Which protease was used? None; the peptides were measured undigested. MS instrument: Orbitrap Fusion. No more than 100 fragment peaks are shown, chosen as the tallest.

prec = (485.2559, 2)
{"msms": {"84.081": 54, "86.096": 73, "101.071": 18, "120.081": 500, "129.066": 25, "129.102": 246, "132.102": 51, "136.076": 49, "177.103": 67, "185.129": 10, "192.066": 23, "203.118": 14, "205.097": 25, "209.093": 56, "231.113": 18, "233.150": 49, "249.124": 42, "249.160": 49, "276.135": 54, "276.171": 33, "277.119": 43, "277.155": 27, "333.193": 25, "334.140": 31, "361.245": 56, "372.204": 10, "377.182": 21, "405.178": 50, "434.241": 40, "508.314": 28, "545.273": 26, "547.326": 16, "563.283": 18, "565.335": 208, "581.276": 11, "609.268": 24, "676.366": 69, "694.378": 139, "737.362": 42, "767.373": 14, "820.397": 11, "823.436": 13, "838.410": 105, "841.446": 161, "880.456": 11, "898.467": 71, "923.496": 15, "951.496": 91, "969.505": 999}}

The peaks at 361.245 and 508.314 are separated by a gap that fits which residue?
Gap: 147.069 | Match: phenylalanine (F) | Residue mass: 147.068

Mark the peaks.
{"y1 +L": 132.10, "y2 +T": 233.15, "y3 +K": 361.25, "y4 +F": 508.31, "y5 +G": 565.34, "y6 +E": 694.38, "y7 +F": 841.45, "y8 +G": 898.47, "b2 +AG": 129.07, "b3 +F": 276.14, "b4 +E": 405.18, "b6 +GF": 609.27, "b7 +K": 737.36, "b8 +T": 838.41, "y5-H2O": 547.33, "y6-H2O": 676.37, "y7-H2O": 823.44, "y8-H2O": 880.46, "b8-H2O": 820.40, "a2": 101.07, "a4": 377.18, "a6": 581.28, "precursor": 969.51, "internal GF-CO": 177.10, "internal GF": 205.10, "internal FE-CO": 249.12, "internal FK": 276.17, "internal FE": 277.12, "internal GFK": 333.19, "internal GFE": 334.14, "internal GFKT": 434.24, "immonium K-NH3": 84.08, "immonium L/I": 86.10, "immonium F": 120.08}

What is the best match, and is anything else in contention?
{"AGFEGFKTL": 0.99}

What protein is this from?
U5 small nuclear ribonucleoprotein 200 kDa helicase (SNRNP200, O75643), residues 473 to 481.

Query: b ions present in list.
b2, b3, b4, b6, b7 and b8.